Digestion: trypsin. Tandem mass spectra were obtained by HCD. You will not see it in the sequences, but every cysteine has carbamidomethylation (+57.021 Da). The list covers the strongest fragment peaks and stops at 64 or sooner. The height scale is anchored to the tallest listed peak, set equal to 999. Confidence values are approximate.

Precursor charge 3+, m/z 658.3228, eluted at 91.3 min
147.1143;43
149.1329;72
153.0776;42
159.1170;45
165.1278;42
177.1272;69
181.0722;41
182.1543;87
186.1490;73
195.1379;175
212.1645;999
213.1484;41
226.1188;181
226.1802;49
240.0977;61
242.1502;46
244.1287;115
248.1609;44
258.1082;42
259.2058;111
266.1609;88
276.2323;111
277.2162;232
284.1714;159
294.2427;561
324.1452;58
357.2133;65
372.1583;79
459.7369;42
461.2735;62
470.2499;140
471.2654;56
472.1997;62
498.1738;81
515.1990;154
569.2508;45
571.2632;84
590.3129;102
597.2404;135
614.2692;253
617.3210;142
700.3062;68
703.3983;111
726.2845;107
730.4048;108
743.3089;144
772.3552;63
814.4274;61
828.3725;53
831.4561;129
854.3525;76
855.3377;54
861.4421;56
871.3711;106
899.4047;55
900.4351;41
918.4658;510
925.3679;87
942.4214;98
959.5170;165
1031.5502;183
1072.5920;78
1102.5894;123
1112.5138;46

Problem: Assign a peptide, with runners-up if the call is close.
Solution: [+43.0058]-HGYNVEQALGMLFWHK (0.99)

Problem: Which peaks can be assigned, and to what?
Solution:
y7+ 918.4658
b5+ 614.2692
y8+ 1031.5502
y2+ 284.1714
b4+ 515.1990
b6+ 743.3089
y4+ 617.3210
y3+ 470.2499
b5-NH3+ 597.2404
y9+ 1102.5894
y5+ 730.4048
b6-NH3+ 726.2845
b7+ 871.3711
y2-H2O+ 266.1609
b4-NH3+ 498.1738
b6++ 372.1583
y6+ 861.4421
internal-ALG 242.1502
b10+ 1112.5138
y1+ 147.1143
y7++ 459.7369
a1+ 153.0776
b1+ 181.0722

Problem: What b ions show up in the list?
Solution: b1, b4, b5, b6, b7 and b10.

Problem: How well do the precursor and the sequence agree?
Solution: Since the calculated m/z is 658.3211, the error works out to +2.6 ppm.

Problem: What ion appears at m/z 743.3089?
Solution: The signal at m/z 743.3089 is annotated b6+: the first 6 residues (HGYNVE), charge 1+.

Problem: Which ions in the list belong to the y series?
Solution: y1, y2, y3, y4, y5, y6, y7, y8 and y9.